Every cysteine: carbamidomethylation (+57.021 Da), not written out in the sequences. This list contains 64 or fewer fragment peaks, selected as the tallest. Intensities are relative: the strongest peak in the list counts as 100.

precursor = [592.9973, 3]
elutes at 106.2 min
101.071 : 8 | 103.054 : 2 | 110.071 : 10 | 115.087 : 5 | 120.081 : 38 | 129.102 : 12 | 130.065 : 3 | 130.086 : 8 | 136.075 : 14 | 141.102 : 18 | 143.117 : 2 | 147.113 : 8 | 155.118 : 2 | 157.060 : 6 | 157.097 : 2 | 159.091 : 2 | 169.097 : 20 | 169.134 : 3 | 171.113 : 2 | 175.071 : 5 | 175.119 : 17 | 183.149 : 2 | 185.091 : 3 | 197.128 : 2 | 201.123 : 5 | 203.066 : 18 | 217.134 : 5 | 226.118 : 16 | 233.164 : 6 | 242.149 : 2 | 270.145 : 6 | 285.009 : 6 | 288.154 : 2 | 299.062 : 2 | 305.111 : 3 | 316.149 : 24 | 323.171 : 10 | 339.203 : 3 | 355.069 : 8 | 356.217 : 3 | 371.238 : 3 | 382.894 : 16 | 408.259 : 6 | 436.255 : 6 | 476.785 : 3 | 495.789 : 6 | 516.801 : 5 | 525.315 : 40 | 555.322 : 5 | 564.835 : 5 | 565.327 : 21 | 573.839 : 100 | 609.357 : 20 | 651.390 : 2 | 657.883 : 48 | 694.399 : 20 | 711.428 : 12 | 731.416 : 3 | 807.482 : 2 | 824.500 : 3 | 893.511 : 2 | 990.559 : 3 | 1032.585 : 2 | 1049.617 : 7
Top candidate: SDLFPAPPQIPSRPVR
Confidence: 99%
Close rivals: none
PTMs: none | Mass error: +1.0 ppm | Intensity explained: 75% | Protein: Dynamin-2 (DNM2, P50570) | Protein's organism: Homo sapiens
Annotated peaks:
| m/z | ion |
|---|---|
| 101.071 | Imm-Q |
| 120.081 | Imm-F |
| 141.102 | internal PA-CO |
| 157.097 | internal PS-CO |
| 169.097 | internal PA |
| 169.134 | internal PV-CO |
| 175.071 | a2 |
| 175.119 | y1 |
| 185.091 | internal PS |
| 197.128 | internal PV |
| 203.066 | b2 |
| 226.118 | internal PQ |
| 242.149 | internal QI |
| 288.154 | a3 |
| 316.149 | b3 |
| 323.171 | internal PPQ |
| 339.203 | internal PQI |
| 356.217 | y6^2 |
| 371.238 | y3 |
| 436.255 | internal PPQI |
| 476.785 | y8^2 |
| 516.801 | y9-NH3^2 |
| 525.315 | y9^2 |
| 564.835 | y10-H2O^2 |
| 565.327 | y10-NH3^2 |
| 573.839 | y10^2 |
| 609.357 | y11^2 |
| 657.883 | y12^2 |
| 694.399 | y6-NH3 |
| 711.428 | y6 |
| 731.416 | y13^2 |
| 807.482 | y7-NH3 |
| 824.500 | y7 |
| 1032.585 | y9-NH3 |
| 1049.617 | y9 |

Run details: Sample organism: Homo sapiens. Experimental condition: strain: HUVEC (primary human umbilical vein endothelial cells); material: endothelial cells; extract: cytoplasmic protein fraction; treatment: untreated control; method: Q Exactive, data-dependent acquisition, label-free. Fragmentation technique: HCD.